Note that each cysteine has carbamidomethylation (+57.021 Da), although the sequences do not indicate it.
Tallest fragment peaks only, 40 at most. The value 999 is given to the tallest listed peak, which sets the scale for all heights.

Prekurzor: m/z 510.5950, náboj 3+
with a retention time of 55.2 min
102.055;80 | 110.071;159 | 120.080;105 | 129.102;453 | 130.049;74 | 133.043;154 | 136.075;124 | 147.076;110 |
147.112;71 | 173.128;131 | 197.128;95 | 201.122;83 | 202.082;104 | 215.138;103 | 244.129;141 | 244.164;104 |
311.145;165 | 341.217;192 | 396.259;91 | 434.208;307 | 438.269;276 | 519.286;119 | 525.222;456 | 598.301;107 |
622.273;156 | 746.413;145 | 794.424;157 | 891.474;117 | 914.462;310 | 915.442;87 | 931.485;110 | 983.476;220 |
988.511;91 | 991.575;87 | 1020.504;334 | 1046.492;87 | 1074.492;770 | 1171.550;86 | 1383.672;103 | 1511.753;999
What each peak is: [(147.11, "y1 +K"), (244.16, "y2 +P"), (341.22, "y3 +P"), (438.27, "y4 +P"), (598.30, "y5 +C"), (794.42, "y7 +PV"), (891.47, "y8 +P"), (1383.67, "b12"), (129.10, "y1-H2O"), (525.22, "b4-NH3"), (622.27, "b5-NH3"), (311.15, "b5-H2O²⁺"), (914.46, "b8-H2O"), (915.44, "b8-NH3"), (1074.49, "b9-H2O"), (1171.55, "b10-H2O"), (197.13, "internal PV"), (133.04, "C(cam) immonium")]
Rank 1: QPCRPPPVCPPPK (prob. 99%)
Molecular formula: C67H108N20O17S2
Calculated mass: 1528.7643 Da
Cleavages seen: 7 of 12
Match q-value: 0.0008
Protein match: Small proline-rich protein 2A1 (Sprr2a1, Q9CQK8)
Residues: 10-22
Protein's organism: Mus musculus
Measured neutral mass: 1528.763 Da
Order not shown by the fragments: Q1-P5, P7-V8

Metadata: The sample material stems from Mus musculus. Peptides analyzed as is, no protease digest. What were the spectra measured on? Q Exactive.